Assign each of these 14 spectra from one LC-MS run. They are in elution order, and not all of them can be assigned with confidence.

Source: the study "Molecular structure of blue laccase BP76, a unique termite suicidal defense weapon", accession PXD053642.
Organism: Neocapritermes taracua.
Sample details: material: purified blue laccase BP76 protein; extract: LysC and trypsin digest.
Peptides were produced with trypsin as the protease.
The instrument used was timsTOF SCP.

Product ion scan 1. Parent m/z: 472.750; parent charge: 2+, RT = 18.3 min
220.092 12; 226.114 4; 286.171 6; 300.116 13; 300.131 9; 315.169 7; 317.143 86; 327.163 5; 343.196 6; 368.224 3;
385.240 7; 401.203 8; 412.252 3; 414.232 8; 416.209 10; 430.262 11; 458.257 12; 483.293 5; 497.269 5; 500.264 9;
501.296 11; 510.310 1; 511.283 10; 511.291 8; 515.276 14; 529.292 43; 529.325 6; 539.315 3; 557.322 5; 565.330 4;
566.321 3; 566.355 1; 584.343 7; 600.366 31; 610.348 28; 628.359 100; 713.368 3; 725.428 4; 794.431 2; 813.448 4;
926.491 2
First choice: KDTIAVPSN, 0.99
Protein match: Laccase BP76 (A0A0S3AND7)
Identified fragments: y2 = 220.092 | b2-H2O = 226.114 | internal TIA = 286.171 | y3-NH3 = 300.116 | y3 = 317.143 | b3-H2O = 327.163 | internal TIAV = 385.240 | internal DTIA = 401.203 | y4 = 416.209 | a4 = 430.262 | b4 = 458.257 | a5 = 501.296 | b5-H2O = 511.291 | b5 = 529.292 | a6 = 600.366 | b6-H2O = 610.348 | b6 = 628.359 | b8-H2O = 794.431

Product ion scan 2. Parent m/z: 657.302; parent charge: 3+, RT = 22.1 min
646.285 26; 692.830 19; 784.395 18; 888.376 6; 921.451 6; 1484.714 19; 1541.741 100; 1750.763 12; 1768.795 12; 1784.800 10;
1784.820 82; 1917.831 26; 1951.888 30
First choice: ANNEGTLYWHSHDGLQK, 0.85
Protein match: Laccase BP76 (A0A0S3AND7)
Identified fragments: y7 = 784.395 | y8 = 921.451 | y12 = 1484.714 | y13 = 1541.741 | y15 = 1784.820

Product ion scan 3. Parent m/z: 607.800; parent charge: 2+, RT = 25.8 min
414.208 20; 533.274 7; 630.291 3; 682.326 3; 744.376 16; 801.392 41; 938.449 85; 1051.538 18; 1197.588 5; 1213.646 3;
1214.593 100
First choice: YLHGPNPFNR, 0.99
Protein match: Laccase BP76 (A0A0S3AND7)
Identified fragments: b3 = 414.208 | y4 = 533.274 | y5-NH3 = 630.291 | b6 = 682.326 | y6 = 744.376 | y7 = 801.392 | y8 = 938.449 | y9 = 1051.538 | precursor = 1214.593

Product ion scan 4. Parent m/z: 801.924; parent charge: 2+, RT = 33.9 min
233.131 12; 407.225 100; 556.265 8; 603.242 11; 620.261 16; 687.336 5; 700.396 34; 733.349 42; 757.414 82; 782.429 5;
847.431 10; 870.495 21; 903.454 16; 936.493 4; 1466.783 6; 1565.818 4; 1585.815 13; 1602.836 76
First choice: M(+15.99)LSSGQLIGPPVPYK, 0.90
Protein match: Laccase BP76 (A0A0S3AND7)
Identified fragments: a2 = 233.131 | y3 = 407.225 | b6-CH4SO = 556.265 | b6-NH3 = 603.242 | b6 = 620.261 | y6 = 700.396 | b7 = 733.349 | y7 = 757.414 | b8-CH4SO = 782.429 | y8 = 870.495 | b9 = 903.454 | precursor = 1602.836

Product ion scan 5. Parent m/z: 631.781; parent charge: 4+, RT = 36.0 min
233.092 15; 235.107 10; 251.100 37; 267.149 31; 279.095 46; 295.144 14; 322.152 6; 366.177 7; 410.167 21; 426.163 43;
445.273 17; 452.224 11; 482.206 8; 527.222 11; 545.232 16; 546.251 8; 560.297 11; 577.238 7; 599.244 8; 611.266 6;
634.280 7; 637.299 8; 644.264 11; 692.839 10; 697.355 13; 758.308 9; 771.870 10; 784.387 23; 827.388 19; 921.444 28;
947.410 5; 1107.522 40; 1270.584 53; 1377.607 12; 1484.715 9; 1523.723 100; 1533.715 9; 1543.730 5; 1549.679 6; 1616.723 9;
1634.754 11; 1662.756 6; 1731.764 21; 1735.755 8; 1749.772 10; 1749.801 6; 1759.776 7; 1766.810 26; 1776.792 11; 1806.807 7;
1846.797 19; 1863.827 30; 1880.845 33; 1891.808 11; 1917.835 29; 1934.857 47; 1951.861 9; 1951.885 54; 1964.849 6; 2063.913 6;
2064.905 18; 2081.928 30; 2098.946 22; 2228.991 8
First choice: YDFFANNE(-18.01)GTLYWHSHDGLQK, 0.55 or YDFFANNEGT(-18.01)LYWHSHDGLQK, 0.35
Positional isomers that this scan does not fully resolve.
Protein match: Laccase BP76 (A0A0S3AND7)
Identified fragments, assuming the first: a2 = 251.100 | b2 = 279.095 | internal FFA = 366.177 | internal DFF = 410.167 | b3 = 426.163 | y4 = 445.273 | y8-H2O++ = 452.224 | y5 = 560.297 | b5 = 644.264 | y6 = 697.355 | b6 = 758.308 | y7 = 784.387 | y8 = 921.444 | y9 = 1107.522 | y10 = 1270.584 | y12 = 1484.715 | y13-H2O = 1523.723 | y14-H2O = 1634.754 | y15-NH3 = 1749.772 | y15 = 1766.810 | y16-NH3 = 1863.827 | y16 = 1880.845 | y17-NH3 = 1934.857 | y17 = 1951.885 | y18-NH3 = 2081.928 | y18 = 2098.946 | y19-NH3 = 2228.991

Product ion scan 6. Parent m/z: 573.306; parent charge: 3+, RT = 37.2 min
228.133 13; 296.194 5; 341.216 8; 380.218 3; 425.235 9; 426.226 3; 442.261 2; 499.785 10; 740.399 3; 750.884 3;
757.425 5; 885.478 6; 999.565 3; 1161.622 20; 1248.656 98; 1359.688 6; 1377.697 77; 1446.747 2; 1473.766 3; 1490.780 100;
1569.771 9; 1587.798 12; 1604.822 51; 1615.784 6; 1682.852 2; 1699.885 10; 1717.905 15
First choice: LNLESYLQPDRITR, 0.99
Protein match: Laccase BP76 (A0A0S3AND7)
Identified fragments: b2 = 228.133 | b3 = 341.216 | y8++ = 499.785 | y6-NH3 = 740.399 | y6 = 757.425 | y7 = 885.478 | y9 = 1161.622 | y10 = 1248.656 | y11-H2O = 1359.688 | y11 = 1377.697 | y12-NH3 = 1473.766 | y12 = 1490.780 | y13-NH3 = 1587.798 | y13 = 1604.822 | precursor = 1717.905

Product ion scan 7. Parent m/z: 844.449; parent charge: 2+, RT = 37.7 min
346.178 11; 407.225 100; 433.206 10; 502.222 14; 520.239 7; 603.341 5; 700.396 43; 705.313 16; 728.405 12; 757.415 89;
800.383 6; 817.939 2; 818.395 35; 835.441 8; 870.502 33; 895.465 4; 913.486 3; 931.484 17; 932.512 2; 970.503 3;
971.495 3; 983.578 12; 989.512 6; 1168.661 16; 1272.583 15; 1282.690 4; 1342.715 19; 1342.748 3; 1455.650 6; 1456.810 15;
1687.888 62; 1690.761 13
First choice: TMLSSGQLIGPPVPYK, 0.99
Protein match: Laccase BP76 (A0A0S3AND7)
Identified fragments: b3 = 346.178 | y3 = 407.225 | b4 = 433.206 | b5-H2O = 502.222 | b5 = 520.239 | y5 = 603.341 | y6 = 700.396 | b7 = 705.313 | y14++ = 728.405 | y7 = 757.415 | b8-H2O = 800.383 | b8 = 818.395 | precursor-H2O++ = 835.441 | y8 = 870.502 | b9-H2O = 913.486 | b9 = 931.484 | b10-H2O = 970.503 | y9 = 983.578 | y11 = 1168.661 | y13 = 1342.715 | precursor = 1687.888

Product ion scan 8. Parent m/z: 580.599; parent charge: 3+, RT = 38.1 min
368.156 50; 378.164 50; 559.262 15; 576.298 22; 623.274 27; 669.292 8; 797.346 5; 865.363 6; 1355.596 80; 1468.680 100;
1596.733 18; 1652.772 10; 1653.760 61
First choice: YDVVVNANQNPGTYW, 0.90
Protein match: Laccase BP76 (A0A0S3AND7)
Identified fragments: y2 = 368.156 | b3 = 378.164 | b5 = 576.298 | y5 = 623.274 | b13-NH3 = 1355.596

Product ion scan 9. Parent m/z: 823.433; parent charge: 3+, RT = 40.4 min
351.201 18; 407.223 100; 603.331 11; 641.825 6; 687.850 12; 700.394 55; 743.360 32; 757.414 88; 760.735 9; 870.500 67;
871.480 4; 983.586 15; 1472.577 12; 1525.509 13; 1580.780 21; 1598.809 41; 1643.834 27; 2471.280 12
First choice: LLEDRGPTMLSSGQLIGPPVPYK, 0.60
Identified fragments: internal GPPV = 351.201 | y3 = 407.223 | b12-H2O++ = 641.825 | y6 = 700.394 | b14++ = 743.360 | y7 = 757.414 | y8 = 870.500 | y9 = 983.586 | b15-H2O = 1580.780 | b15 = 1598.809

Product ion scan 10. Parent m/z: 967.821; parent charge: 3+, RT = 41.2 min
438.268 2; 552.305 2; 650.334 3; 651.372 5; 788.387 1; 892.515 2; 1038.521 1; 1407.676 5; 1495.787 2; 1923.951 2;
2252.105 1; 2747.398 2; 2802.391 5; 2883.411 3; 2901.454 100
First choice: VPLGANVQIVMGDVTPASDLHHPFHLH, 0.90
Protein match: Laccase BP76 (A0A0S3AND7)
Identified fragments: b5 = 438.268 | b6 = 552.305 | y5 = 650.334 | b7 = 651.372 | b9 = 892.515 | y12 = 1407.676 | b22 = 2252.105 | y26 = 2802.391 | precursor = 2901.454

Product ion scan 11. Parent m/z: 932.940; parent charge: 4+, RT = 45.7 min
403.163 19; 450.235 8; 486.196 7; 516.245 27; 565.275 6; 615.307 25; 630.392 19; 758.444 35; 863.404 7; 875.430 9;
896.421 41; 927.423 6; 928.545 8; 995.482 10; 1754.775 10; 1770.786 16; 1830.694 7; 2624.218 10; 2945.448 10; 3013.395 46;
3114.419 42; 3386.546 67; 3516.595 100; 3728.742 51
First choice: IVMGDVTPASDLHHPFHLHGYDFFVIAM(+15.99)DQFR, 0.60
Identified fragments: internal VMGD = 403.163 | y3 = 450.235 | b5 = 516.245 | y4 = 565.275 | b6 = 615.307 | y7 = 896.421 | y8 = 995.482 | y25 = 3013.395 | y26 = 3114.419 | y30 = 3516.595 | precursor = 3728.742

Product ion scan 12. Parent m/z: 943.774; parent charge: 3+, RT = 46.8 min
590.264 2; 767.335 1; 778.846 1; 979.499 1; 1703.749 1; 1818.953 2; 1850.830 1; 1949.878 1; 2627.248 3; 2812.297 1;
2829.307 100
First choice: SDLHHPFHLHGYDFFVIAMDQFR, 0.90
Protein match: Laccase BP76 (A0A0S3AND7)
Identified fragments: b5 = 590.264 | y6 = 767.335 | b13++ = 778.846 | y8 = 979.499 | b14 = 1703.749 | b15 = 1850.830 | b16 = 1949.878 | y21 = 2627.248 | precursor = 2829.307

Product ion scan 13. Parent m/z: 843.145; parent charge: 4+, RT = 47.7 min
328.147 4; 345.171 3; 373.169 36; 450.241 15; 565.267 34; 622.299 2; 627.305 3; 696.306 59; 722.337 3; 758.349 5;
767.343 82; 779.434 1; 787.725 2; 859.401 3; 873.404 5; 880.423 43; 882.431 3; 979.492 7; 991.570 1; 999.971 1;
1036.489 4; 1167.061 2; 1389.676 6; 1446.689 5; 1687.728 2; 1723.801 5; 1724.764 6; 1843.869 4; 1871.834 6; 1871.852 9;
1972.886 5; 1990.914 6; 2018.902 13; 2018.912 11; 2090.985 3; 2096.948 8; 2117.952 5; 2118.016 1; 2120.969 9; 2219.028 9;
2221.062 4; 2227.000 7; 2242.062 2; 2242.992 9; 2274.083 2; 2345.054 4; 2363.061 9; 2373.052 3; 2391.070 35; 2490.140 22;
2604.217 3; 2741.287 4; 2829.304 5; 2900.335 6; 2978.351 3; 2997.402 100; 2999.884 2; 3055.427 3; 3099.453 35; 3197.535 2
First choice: GDVTPASDLHHPFHLHGYDFFVIAMDQFR, 0.90
Protein match: Laccase BP76 (A0A0S3AND7)
Identified fragments: a4 = 345.171 | b4 = 373.169 | y3 = 450.241 | y4 = 565.267 | y5 = 696.306 | y6 = 767.343 | y14++ = 873.404 | y7 = 880.423 | y8 = 979.492 | b19 = 2096.948 | a21 = 2363.061 | b21-H2O = 2373.052 | b21 = 2391.070 | b22 = 2490.140 | y23 = 2829.304 | y24 = 2900.335 | y25 = 2997.402 | y27 = 3197.535

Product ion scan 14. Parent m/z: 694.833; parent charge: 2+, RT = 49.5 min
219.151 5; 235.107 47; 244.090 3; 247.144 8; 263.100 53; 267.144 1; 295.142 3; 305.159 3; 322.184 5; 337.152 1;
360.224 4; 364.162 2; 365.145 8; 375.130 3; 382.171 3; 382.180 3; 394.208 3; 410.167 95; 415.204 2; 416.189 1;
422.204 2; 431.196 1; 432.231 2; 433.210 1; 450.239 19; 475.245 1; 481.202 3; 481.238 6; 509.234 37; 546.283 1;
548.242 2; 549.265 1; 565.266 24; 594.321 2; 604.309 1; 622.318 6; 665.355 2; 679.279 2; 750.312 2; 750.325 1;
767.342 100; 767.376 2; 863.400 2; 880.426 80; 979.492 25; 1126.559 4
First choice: DFFVIAMDQFR, 0.99
Protein match: Laccase BP76 (A0A0S3AND7)
Identified fragments: a2 = 235.107 | internal DQ = 244.090 | b2 = 263.100 | internal FF-CO = 267.144 | internal FF = 295.142 | y2-NH3 = 305.159 | y2 = 322.184 | internal FVI = 360.224 | internal MDQ = 375.130 | a3 = 382.171 | internal FFV = 394.208 | b3 = 410.167 | y3-H2O = 432.231 | y3-NH3 = 433.210 | y3 = 450.239 | a4 = 481.238 | b4 = 509.234 | y4-NH3 = 548.242 | y4 = 565.266 | a5 = 594.321 | b5-H2O = 604.309 | b5 = 622.318 | y5-NH3 = 679.279 | y6-NH3 = 750.312 | y6 = 767.342 | y7-NH3 = 863.400 | y7 = 880.426 | y8 = 979.492 | y9 = 1126.559